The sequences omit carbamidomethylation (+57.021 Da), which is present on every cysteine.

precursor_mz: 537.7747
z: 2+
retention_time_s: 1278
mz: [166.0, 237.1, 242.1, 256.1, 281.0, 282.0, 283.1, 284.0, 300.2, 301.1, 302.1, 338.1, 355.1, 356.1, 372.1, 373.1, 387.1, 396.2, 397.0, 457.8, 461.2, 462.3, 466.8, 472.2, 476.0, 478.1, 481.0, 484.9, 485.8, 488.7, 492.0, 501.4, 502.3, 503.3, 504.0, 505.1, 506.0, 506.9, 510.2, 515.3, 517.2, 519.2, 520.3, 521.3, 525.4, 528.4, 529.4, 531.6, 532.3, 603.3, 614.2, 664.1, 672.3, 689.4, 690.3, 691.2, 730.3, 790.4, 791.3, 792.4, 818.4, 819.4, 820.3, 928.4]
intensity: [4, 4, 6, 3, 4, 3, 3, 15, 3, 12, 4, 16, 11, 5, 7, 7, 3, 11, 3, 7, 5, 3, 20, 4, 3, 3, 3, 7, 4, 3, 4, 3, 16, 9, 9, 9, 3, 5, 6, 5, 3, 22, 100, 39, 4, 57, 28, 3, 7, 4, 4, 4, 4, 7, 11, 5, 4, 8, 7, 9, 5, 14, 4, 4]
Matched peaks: 461.2 is y5 | 532.3 is y6 +A | 603.3 is y7 +A | 690.3 is y8 +S | 819.4 is y9 +E | 466.8 is y10++ +I | 502.3 is y11++ +A | 256.1 is b3 +AAI | 472.2 is b5 +ES | 614.2 is b7 +AA | 928.4 is b11 | 372.1 is y4-H2O | 672.3 is y8-H2O | 525.4 is b6-H2O | 528.4 is precursor-H2O++ | 691.2 is y8 isotope | 820.3 is y9 isotope
Candidates: {"AAIESAAADGAK": 0.99}
Modified residues: none; Calculated monoisotopic mass: 1073.5353 Da; Error: -0.4 ppm; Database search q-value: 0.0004; Observed mass: 1073.535 Da

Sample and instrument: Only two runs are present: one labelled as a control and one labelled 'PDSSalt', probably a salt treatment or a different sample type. Proteolytic enzyme: trypsin. The fragments were produced by CID. The fragment scans are low resolution (about ±0.5 m/z).